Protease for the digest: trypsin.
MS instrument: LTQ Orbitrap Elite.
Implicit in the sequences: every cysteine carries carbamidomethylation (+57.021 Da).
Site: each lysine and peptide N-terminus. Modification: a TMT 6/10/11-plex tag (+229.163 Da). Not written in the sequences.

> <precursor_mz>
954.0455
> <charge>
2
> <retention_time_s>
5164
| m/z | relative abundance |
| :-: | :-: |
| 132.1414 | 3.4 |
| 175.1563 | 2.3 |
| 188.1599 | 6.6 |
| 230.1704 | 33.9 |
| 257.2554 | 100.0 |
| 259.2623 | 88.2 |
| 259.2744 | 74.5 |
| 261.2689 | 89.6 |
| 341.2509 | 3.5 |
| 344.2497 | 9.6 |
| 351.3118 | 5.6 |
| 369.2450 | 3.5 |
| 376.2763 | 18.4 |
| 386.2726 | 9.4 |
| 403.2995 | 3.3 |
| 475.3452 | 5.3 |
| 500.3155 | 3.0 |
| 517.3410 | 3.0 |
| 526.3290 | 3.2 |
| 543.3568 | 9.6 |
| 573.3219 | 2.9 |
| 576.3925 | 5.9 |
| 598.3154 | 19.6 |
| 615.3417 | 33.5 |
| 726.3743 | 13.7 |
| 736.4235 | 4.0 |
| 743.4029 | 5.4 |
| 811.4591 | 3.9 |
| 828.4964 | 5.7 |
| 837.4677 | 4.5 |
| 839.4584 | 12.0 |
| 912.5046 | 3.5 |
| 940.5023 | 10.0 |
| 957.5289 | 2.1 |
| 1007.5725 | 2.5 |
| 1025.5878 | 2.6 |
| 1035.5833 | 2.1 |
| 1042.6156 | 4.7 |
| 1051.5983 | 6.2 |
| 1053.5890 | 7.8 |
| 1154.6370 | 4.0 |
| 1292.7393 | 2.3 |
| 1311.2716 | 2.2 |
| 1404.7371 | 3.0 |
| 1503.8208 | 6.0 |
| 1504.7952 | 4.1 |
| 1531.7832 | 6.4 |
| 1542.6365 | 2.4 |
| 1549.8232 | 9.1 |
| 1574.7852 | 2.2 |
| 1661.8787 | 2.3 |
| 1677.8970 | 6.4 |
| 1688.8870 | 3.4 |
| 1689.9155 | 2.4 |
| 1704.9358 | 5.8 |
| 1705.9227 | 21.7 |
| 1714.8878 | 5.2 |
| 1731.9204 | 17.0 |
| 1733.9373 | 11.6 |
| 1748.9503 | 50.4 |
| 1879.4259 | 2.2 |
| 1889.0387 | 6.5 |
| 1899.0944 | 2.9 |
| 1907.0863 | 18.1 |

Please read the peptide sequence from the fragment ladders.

The 2+ precursor at m/z 954.0455 corresponds to a neutral mass of 1906.076 Da.

The y series goes from the C-terminus, and its starting value is water plus a proton (19.018):
y1 376.2763: +357.2585 = K(+229.16)
y2 475.3452: +99.0689 = V
y3 576.3925: +101.0473 = T
y4 736.4235: +160.0310 = C(+57.02)
y5 837.4677: +101.0442 = T
y7 1051.5983: +214.1306 = a gap that fits L/I + T (order open)
y9 1292.7393: +241.1410 = a gap that fits L/I + Q (order open)
How far from the last y ion to MH+? 614.34 = a stretch that the mass alone does not identify

With a proton (1.007) as the starting point, the b ladder from the N-terminus reads:
b1 386.2726: +385.2653 = R with the terminal +229.16
b2 500.3155: +114.0429 = N
b3 615.3417: +115.0262 = D
b4 743.4029: +128.0612 = Q
b6 957.5289: +214.1260 = a gap that fits L/I + T (order open)

Across the two ladders, b 743.4029 to the complement of y 1051.5983: 113.09 = L/I
Across the two ladders, b 957.5289 to the complement of y 1051.5983: 101.04 = T
Across the two ladders, b 957.5289 to the complement of y 837.4677: 113.09 = L/I

Record: peptide RNDQITLTCTVK, matched; mass 1906.071 Da, calculated. Telling L from I takes more than these masses.

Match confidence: firm
Interpreted peaks:
376.2763,y1
475.3452,y2
576.3925,y3
736.4235,y4
837.4677,y5
1051.5983,y7
1292.7393,y9
386.2726,b1
500.3155,b2
615.3417,b3
743.4029,b4
957.5289,b6
1503.8208,y11-H2O
1504.7952,y11-NH3
598.3154,b3-NH3
726.3743,b4-NH3
839.4584,b5-NH3
940.5023,b6-NH3
1053.5890,b7-NH3
1154.6370,b8-NH3
1907.0863,precursor
230.1704,tag ion